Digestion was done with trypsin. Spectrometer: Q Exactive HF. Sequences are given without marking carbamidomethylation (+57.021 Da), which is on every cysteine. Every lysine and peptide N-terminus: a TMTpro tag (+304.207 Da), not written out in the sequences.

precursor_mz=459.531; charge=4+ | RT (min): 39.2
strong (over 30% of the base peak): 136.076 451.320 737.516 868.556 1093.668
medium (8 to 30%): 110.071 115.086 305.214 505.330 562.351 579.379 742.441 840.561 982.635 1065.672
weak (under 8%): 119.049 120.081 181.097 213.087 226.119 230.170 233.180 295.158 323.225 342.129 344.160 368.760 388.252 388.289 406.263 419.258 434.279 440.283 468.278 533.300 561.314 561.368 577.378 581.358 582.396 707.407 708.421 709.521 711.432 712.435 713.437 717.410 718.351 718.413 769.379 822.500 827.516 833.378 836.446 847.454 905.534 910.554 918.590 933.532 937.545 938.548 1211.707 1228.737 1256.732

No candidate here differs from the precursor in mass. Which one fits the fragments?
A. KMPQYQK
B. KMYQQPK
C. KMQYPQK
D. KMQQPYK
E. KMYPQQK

A
b and y ions matched: 7 for A, 3 for B, 5 for C, 4 for D and 5 for E.

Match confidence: 99%
Fragment annotation: {"451.320": "y1", "579.379": "y2", "742.441": "y3", "737.516": "b1", "868.556": "b2", "1093.668": "b4", "1256.732": "b5", "561.368": "y2-18", "562.351": "y2-17", "709.521": "a1", "840.561": "a2", "1065.672": "a4", "1228.737": "a5", "226.119": "int PQ", "136.076": "imm(Y)", "305.214": "cleaved tag"}